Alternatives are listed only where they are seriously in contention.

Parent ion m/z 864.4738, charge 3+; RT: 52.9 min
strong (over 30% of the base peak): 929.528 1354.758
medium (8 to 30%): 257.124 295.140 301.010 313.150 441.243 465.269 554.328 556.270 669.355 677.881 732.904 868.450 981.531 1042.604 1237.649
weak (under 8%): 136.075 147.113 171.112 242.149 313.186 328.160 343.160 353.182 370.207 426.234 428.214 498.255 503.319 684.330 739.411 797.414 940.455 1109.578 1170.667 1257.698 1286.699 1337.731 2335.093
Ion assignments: y8+ (929.528); y12+ (1354.758); y8++ (465.269); b4+ (441.243); int QPS-H2O (295.140); b5+ (554.328); y12++ (677.881); int QPS (313.150); b11+ (1237.649); b8+ (868.450); int QQ (257.124); y9+ (1042.604); y13-H2O++ (732.904); b9+ (981.531); y10+ (1170.667); b10+ (1109.578); b3+ (313.186); y11+ (1257.698); int QI (242.149); int AQQ (328.160); int PSQI (426.234); b7+ (739.411); y12-NH3+ (1337.731); int QQI (370.207); y1+ (147.113); y14-NH3++ (797.414); int PEK(+72.02)A (498.255); int IGQE (428.214); y5+ (503.319); int IG (171.112)
Best hit: IAQQIGQELQQPSQIPEK(+72.02)ATLAK
Assignment confidence: fairly high
PTMs: lactylation on K18 | Molecular formula: C113H191N31O38 | Calculated mass: 2590.3966 Da | Precursor mass error: +1.1 ppm | Matched intensity: 84% | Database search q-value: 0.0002

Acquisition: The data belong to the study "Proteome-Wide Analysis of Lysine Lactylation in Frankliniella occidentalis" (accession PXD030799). Organism of origin: Frankliniella sp. BIOUG14947-G11. Sample conditions: material: whole insect; extract: anti-lactyllysine immunoaffinity enrichment. Enzyme: trypsin. Instrument and fragmentation method: Q Exactive HF, HCD.